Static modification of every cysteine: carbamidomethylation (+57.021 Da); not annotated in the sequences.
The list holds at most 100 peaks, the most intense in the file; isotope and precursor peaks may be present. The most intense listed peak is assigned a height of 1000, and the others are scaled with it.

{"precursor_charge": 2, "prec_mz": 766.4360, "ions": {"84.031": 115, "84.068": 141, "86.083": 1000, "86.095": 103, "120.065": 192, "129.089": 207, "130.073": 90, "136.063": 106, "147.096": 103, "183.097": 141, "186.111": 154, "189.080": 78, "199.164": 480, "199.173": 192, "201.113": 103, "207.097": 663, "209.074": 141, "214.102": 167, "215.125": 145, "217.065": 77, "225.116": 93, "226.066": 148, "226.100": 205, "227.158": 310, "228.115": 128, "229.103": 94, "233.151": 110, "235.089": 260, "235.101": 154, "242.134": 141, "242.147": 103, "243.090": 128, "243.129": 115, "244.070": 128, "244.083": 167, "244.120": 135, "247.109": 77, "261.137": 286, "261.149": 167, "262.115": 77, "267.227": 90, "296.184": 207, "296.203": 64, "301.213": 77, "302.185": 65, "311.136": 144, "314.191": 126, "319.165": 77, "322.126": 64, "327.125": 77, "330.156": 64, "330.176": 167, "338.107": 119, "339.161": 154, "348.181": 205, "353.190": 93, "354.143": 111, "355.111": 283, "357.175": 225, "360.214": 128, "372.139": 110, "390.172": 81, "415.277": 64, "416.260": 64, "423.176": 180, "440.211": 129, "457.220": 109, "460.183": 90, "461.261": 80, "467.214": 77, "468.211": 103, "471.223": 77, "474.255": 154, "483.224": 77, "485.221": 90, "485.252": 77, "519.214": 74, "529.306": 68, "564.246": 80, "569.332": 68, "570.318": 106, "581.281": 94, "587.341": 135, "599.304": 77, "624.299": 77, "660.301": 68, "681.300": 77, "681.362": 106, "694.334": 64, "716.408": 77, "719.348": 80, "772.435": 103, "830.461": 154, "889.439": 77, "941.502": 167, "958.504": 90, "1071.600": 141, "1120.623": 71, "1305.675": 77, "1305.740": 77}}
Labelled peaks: [(587.341, "y5"), (716.408, "y6 +E"), (958.504, "y8 +QN"), (1071.600, "y9 +L"), (1305.675, "y11 +SF"), (570.318, "y5-NH3"), (296.203, "b3-H2O"), (86.095, "imm L/I")]
What it could be:
1. LISFLQNELNVNK	very likely, 90%
Modifications: none; Chemical formula: C69H114N18O21; Theoretical neutral mass: 1530.8406 Da; Error: +11.0 ppm; Share of listed intensity explained: 6%; Protein: Isocitrate dehydrogenase [NADP] (icd, P39126); Organism: Bacillus subtilis; Precursor neutral mass: 1530.857 Da

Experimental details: Sample from Bacillus subtilis. The sample: extract: phosphopeptide enrichment. The peptides come from proteins digested with trypsin. The mass spectrometer used for acquisition was TripleTOF 5600.